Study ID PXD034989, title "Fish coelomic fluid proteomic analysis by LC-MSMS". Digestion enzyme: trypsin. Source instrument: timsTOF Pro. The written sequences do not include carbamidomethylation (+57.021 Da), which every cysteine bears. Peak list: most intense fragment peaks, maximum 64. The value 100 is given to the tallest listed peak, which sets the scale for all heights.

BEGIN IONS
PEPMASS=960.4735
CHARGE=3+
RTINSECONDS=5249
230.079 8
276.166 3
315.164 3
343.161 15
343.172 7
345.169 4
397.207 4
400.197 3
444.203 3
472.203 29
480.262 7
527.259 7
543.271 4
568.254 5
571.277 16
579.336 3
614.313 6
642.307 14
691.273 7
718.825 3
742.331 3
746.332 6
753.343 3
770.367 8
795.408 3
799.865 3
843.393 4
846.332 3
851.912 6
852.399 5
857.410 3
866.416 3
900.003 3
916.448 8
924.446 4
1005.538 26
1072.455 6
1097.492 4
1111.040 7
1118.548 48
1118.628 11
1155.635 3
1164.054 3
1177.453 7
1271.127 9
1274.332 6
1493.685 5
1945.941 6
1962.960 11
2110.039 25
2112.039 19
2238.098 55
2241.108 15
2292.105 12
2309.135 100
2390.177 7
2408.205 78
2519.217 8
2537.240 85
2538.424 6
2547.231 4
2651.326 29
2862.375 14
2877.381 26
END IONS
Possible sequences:
1. NDIEVAQFQSNSHQYLPLSEVFWK, 0.99
Mods: none | Molecular formula: C132H191N33O40 | Precursor mass error: +2.1 ppm | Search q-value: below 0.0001 | Observed mass: 2878.399 Da
Annotated peaks:
y3	480.262
y4	579.336
y6	795.408
y8	1005.538
y9	1118.628
y16	1962.960
y17	2110.039
y18	2238.098
y19	2309.135
y20	2408.205
y21	2537.240
b2	230.079
b3	343.161
b4	472.203
b5	571.277
b6	642.307
b7	770.367
b14 2+	799.865
b22	2547.231
y16-NH3	1945.941
y18-NH3 2+	1111.040
y19-NH3	2292.105
y20-H2O	2390.177
y21-H2O	2519.217
b7-NH3	753.343
a3	315.164
a6	614.313